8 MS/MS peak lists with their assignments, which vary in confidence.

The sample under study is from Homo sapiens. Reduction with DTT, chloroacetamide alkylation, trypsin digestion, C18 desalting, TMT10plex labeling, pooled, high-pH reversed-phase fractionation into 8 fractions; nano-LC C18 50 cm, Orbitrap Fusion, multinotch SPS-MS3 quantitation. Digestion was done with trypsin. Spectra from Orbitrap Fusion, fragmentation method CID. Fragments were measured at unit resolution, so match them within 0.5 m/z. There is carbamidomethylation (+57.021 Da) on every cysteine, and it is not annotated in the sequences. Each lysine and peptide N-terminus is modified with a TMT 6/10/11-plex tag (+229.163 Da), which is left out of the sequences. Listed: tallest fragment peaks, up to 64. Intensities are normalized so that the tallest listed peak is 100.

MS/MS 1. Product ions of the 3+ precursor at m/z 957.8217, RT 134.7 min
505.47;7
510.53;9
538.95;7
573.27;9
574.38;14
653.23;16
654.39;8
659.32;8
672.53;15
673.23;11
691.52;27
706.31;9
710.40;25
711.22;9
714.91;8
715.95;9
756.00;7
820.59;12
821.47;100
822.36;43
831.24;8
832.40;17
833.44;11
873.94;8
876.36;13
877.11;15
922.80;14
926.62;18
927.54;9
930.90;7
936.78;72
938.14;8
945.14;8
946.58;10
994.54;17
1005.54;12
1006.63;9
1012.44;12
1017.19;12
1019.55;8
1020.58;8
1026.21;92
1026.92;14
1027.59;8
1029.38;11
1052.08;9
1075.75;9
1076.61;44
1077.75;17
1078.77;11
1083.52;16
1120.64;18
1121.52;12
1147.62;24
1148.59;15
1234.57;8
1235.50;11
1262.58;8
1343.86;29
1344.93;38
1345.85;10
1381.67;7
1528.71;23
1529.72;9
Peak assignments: y5 = 573.27 | y6 +H = 710.40 | y9 +PLV = 1019.55 | y9^2+ = 510.53 | y10 +G = 1076.61 | y10^2+ = 538.95 | y11 +A = 1147.62 | y11^2+ = 574.38 | y13 +PV = 1343.86 | y13^2+ = 672.53 | y16^2+ +NFM[+15.9949] = 876.36 | y19^2+ +PSN[+0.9840] = 1026.21 | y20^2+ +D = 1083.52 | b4 = 706.31 | b5 +D = 821.47 | b7 +PS = 1005.54 | b8 +N[+0.9840] = 1120.64 | b9 +N = 1234.57 | b10 +F = 1381.67 | b11 +M[+15.9949] = 1528.71 | y19-18^2+ = 1017.19 | y6 isotope = 711.22 | b5 isotope = 822.36 | b7 isotope = 1006.63 | y10 isotope = 1077.75 | b8 isotope = 1121.52 | y11 isotope = 1148.59 | b11 isotope = 1529.72
ID: IYAEDPSN[+0.9840]NFM[+15.9949]PVAGPLVHLSTPR, 90%
PTMs: deamidation on N8 and oxidation on M11 | Source protein: Methylcrotonoyl-CoA carboxylase subunit alpha, mitochondrial (MCCC1, Q96RQ3) | Organism: Homo sapiens | Order taken from the database: I1-E4, P6-S7, P12-V13, P16-V18, L20-R24

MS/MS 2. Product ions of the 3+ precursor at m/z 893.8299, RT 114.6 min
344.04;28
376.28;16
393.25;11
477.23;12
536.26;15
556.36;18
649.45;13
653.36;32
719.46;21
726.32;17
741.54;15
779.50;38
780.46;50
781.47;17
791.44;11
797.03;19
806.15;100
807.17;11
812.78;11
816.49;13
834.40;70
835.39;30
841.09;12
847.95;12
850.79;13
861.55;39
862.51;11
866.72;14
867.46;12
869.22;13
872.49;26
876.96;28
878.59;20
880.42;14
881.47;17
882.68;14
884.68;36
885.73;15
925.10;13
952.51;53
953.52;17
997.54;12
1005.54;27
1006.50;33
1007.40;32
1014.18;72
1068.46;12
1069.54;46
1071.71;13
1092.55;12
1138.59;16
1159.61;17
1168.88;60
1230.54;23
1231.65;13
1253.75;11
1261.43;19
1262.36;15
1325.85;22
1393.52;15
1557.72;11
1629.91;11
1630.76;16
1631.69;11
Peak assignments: y1 +K = 376.28 | y2 +T = 477.23 | y4 +IE = 719.46 | y10 = 1325.85 | y11^2+ +R = 741.54 | y12^2+ +E = 806.15 | y17^2+ = 1071.71 | y19^2+ +PP = 1168.88 | y19^3+ = 779.50 | b5 = 780.46 | b6 +S = 867.46 | b8 +SN[+0.9840] = 1069.54 | b11^2+ +ERP = 726.32 | y12-18^2+ = 797.03 | y16-18^2+ = 1005.54 | y19-18^2+ = 1159.61 | b5 isotope = 781.47
ID: NPPNQSSN[+0.9840]ERPPSLLVIETK, 65%; alternatively NPPN[+0.9840]QSSNERPPSLLVIETK, 30%
Source protein: U2 snRNP-associated SURP motif-containing protein (U2SURP, O15042) | Organism: Homo sapiens

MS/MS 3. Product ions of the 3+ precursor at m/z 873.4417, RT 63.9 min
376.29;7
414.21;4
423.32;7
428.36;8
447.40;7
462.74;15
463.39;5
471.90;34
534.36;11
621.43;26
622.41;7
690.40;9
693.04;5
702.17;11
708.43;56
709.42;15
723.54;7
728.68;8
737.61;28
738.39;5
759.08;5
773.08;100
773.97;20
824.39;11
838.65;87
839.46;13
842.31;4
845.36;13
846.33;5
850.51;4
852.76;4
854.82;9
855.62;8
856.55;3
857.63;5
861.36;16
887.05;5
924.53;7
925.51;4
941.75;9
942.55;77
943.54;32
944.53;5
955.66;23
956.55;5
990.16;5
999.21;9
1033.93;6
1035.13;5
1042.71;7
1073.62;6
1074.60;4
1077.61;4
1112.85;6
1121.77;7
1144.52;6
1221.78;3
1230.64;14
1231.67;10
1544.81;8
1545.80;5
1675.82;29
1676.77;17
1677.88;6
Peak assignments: y1 +K = 376.29 | y2 +A = 447.40 | y3 +S = 534.36 | y4 +S = 621.43 | y5 +S = 708.43 | y6 +H = 845.36 | y6^2+ = 423.32 | y7 +P = 942.55 | y7^2+ = 471.90 | y8 +M = 1073.62 | y9 +A = 1144.52 | b12^2+ = 737.61 | b13 +A = 1544.81 | b13^2+ = 773.08 | b14 +M = 1675.82 | b14^2+ = 838.65 | b15^2+ +P = 887.05 | b16^2+ +H = 955.66 | b17^2+ +S = 999.21 | b18^2+ +S = 1042.71 | b20^2+ +SA = 1121.77 | y7-18 = 924.53 | b11-18^2+ = 693.04 | b17-18^2+ = 990.16 | y5-18 or y19^3+ = 690.40 | b11^2+ or y12^2+ = 702.17 | b12-18^2+ or b12-17^2+ = 728.68 | y15-17^2+ or y15-18^2+ = 824.39 | y4 isotope = 622.41 | y5 isotope = 709.42 | y6 isotope = 846.33 | y7 isotope = 943.54 | y8 isotope = 1074.60 | b13 isotope = 1545.80 | b14 isotope = 1676.77
ID: YRPGYSSSSTSAAMPHSSSAK at M+1, 99%
PTMs: only the fixed ones | Source protein: Palmitoyltransferase ZDHHC5 (ZDHHC5, Q9C0B5) | Organism: Homo sapiens | Order taken from the database: Y1-A12

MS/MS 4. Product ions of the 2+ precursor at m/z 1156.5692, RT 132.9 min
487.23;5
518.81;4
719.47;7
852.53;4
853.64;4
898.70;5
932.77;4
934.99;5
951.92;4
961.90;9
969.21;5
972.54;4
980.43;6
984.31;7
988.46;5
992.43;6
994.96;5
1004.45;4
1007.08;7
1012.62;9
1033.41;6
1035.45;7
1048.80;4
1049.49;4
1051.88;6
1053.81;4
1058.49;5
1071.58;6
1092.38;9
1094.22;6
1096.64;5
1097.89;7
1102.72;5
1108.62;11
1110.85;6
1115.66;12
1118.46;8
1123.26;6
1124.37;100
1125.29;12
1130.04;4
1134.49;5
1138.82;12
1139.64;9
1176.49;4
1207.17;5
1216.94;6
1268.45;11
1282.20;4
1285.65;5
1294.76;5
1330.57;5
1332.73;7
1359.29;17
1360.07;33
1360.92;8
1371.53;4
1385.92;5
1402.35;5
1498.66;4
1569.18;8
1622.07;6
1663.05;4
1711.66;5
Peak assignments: y5 = 487.23 | y10 = 1102.72 | y12 +ET = 1332.73 | b7 = 1108.62 | b12 = 1711.66
ID: NLEYDDETM[+15.9949]ELILPSGAR at M+1, 40%; alternatively something else, 60%

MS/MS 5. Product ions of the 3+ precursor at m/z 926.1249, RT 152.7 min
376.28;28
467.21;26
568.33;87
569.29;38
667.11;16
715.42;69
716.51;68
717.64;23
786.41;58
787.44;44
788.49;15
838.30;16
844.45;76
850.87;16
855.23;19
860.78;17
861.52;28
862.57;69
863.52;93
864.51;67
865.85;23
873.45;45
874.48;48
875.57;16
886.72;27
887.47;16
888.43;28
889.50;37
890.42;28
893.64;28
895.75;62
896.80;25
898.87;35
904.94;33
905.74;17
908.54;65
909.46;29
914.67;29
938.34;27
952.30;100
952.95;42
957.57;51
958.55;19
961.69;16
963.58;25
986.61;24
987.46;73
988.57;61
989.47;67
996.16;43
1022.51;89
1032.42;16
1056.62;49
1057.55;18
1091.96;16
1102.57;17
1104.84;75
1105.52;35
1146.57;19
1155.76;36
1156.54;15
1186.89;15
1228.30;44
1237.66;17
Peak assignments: y3 +YER = 467.21 | y4 +T = 568.33 | y5 +F = 715.42 | y6 +A = 786.41 | y7 +S = 873.45 | y8 +I = 986.61 | y14^2+ = 860.78 | b7 = 957.57 | b8 +V = 1056.62 | b13^2+ = 838.30 | b14^2+ +D = 895.75 | b15^2+ +I = 952.30 | b18^2+ +SAF = 1104.84 | b14-18^2+ = 886.72 | y4 isotope = 569.29 | b7 isotope = 958.55 | b8 isotope = 1057.55
ID: ISAEVEVVEM[+15.9949]VENDISAFTYER at M+1, 75%; alternatively ISAEVEVVEM[+15.9949]VEN[+0.9840]DISAFTYER, 15%
Source protein: Solute carrier family 12 member 7 (SLC12A7, Q9Y666) | Organism: Homo sapiens

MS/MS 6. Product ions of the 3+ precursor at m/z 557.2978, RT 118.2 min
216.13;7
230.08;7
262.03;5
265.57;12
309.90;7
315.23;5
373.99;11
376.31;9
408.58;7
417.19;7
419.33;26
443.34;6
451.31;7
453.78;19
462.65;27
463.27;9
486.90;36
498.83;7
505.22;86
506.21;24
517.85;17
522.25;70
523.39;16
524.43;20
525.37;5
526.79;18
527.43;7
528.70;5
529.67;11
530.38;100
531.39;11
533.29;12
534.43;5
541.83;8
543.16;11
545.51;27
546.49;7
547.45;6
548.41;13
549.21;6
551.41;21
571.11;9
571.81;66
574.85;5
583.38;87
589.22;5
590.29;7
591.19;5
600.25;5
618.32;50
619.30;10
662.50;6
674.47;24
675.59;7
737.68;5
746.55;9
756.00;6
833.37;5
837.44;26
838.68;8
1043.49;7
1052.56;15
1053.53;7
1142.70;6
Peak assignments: y2 +SR = 262.03 | y5 +N[+0.9840]GA = 505.22 | y6 +I = 618.32 | y6^2+ = 309.90 | y7^2+ +Q = 373.99 | y8 +S = 833.37 | y8^2+ = 417.19 | y9^2+ +Y = 498.83 | b4 = 674.47 | b5 +Y = 837.44 | b5^2+ = 419.33 | b6^2+ +S = 462.65 | b7 +Q = 1052.56 | b7^2+ = 526.79 | b8^2+ +I = 583.38 | b6-18^2+ = 453.78 | b7-18^2+ = 517.85 | parent-18^3+ = 551.41 | y5 isotope = 506.21 | y6 isotope = 619.30 | b4 isotope = 675.59 | b7 isotope = 1053.53
ID: LTVMYSQIN[+0.9840]GASR, 90%
PTMs: deamidation on N9 | Source protein: E3 ubiquitin/ISG15 ligase TRIM25 (TRIM25, Q14258) | Organism: Homo sapiens | Order taken from the database: L1-M4, N9-A11, S12-R13

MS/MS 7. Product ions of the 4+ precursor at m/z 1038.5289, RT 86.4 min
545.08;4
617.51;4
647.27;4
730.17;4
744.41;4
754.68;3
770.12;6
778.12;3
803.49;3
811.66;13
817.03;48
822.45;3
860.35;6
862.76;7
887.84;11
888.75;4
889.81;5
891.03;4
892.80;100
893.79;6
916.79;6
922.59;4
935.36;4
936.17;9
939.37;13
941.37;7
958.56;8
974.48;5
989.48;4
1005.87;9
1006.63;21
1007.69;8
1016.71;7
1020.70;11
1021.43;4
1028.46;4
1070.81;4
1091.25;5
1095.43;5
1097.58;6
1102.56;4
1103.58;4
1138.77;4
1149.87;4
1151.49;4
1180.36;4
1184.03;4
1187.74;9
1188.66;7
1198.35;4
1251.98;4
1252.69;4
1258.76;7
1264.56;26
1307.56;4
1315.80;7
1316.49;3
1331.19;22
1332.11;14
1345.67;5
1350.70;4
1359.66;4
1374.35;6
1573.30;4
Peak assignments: y17^2+ = 1187.74 | y21^2+ = 1331.19 | y22^2+ +S = 1374.35 | b6 = 860.35 | b9 +QGG = 1102.56 | b15^2+ = 817.03 | b8-17 = 1028.46
ID: EPTSSEQGGLEGSGSAAGEGKPALSEEERQEQTK at M+3, 70%; alternatively DSRTYSVGVCTFAVGPEQGGCKDGGVCLLSGTK at M+1, 15%; alternatively EPTSSEQ[+0.9840]GGLEGSGSAAGEGKPALSEEERQEQTK at M+2, 5%

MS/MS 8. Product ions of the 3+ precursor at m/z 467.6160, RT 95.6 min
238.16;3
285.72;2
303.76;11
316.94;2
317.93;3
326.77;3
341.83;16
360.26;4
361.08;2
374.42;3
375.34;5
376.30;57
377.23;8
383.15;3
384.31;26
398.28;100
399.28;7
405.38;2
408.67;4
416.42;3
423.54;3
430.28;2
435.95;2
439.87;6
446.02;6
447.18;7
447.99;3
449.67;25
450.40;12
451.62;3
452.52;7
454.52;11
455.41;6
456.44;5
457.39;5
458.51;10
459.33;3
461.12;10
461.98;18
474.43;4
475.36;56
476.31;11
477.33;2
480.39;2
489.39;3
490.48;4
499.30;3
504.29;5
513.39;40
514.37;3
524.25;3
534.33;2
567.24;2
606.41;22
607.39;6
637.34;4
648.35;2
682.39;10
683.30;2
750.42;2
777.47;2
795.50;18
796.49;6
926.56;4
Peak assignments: y1 +K = 376.30 | y2 +V = 475.36 | y3 +M = 606.41 | y3^2+ = 303.76 | y4^2+ +I = 360.26 | y6^2+ +SD = 461.12 | b2 +HL = 480.39 | b4 +SD = 682.39 | b4^2+ = 341.83 | b5 +I = 795.50 | b5^2+ = 398.28 | b6 +M = 926.56 | b7^2+ +V = 513.39 | y2-18 = 457.39 | b5-18 = 777.47 | y1 isotope = 377.23 | y2 isotope = 476.31 | y3 isotope = 607.39 | b4 isotope = 683.30 | b5 isotope = 796.49
ID: HLSDIMVK, 99%
PTMs: only the fixed ones | Source protein: Protein FAM91A1 (FAM91A1, Q658Y4) | Organism: Homo sapiens | Order taken from the database: H1-L2, S3-D4